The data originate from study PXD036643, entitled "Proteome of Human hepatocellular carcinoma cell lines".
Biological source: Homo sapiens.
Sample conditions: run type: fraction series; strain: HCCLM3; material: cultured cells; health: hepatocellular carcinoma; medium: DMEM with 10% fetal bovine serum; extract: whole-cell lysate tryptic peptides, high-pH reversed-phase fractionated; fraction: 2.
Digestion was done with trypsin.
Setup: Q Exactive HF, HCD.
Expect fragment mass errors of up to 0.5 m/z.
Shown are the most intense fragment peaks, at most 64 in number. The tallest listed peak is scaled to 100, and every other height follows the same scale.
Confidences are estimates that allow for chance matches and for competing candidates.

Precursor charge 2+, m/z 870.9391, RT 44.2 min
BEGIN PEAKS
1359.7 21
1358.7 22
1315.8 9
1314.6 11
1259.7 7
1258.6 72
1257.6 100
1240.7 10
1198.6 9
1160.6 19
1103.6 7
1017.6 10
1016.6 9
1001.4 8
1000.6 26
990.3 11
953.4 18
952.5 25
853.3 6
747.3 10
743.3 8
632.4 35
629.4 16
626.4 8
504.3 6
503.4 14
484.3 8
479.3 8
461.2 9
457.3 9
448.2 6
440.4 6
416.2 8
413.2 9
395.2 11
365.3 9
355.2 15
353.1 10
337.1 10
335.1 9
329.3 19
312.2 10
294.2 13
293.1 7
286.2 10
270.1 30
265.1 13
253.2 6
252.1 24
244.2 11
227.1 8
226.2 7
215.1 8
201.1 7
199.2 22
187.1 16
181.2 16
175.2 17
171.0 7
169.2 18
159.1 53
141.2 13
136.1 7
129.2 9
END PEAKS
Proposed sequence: APTITPGLNEDESLQR - very high
Modified residues: none
Elemental formula: C73H121N21O28
Share of listed intensity explained: 50%
Backbone bonds with an ion: 11 of 15
From protein: Peripheral plasma membrane protein CASK (CASK, O14936)
Location: 859-874
Taxon: Homo sapiens
Termini: one end was not made by the enzyme
Order not fixed by the main ion series: A1-P2, L8-E10, L14-Q15
Ion assignments:
ion	m/z
y11	1257.6
y11 M+1	1258.6
y5	632.4
b3	270.1
b3-H2O	252.1
y12	1358.7
y12 M+1	1359.7
y10	1160.6
b2	169.2
y1	175.2
y11++	629.4
a4	355.2
y4	503.4
a2	141.2
y6	747.3
y2-NH3	286.2
y11-NH3	1240.7
b4-H2O	365.3
y3	416.2
b5	484.3
y9	1103.6
y4 M+1	504.3